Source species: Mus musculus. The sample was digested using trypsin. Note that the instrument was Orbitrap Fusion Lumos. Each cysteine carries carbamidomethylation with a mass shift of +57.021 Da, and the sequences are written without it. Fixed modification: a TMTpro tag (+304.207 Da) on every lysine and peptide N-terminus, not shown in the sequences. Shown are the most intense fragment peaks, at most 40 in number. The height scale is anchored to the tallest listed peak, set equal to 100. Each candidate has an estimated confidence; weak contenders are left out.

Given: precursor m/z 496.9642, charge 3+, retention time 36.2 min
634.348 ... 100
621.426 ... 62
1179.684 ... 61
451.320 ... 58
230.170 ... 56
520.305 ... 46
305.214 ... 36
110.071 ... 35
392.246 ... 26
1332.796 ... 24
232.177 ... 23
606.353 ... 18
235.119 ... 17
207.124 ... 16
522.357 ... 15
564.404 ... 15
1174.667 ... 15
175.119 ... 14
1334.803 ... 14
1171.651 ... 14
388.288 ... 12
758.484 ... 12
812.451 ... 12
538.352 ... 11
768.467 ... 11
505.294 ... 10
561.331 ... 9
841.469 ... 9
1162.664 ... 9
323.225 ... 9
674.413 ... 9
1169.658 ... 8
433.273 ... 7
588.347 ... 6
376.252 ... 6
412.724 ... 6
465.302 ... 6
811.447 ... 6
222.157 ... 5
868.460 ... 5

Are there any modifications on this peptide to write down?
No.

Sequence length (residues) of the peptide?
The peptide has 8 residues.

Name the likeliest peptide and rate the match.
SQNPHGLK (confidence 99%)

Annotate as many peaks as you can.
634.348 [b3] | 621.426 [y3] | 451.320 [y1] | 520.305 [b2] | 305.214 [intact tag] | 110.071 [imm H] | 392.246 [b1] | 606.353 [a3] | 235.119 [int(PH)] | 207.124 [int(PH-CO)] | 564.404 [y2] | 758.484 [y4] | 868.460 [b5]

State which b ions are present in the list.
b1, b2, b3 and b5.

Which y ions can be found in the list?
y1, y2, y3 and y4.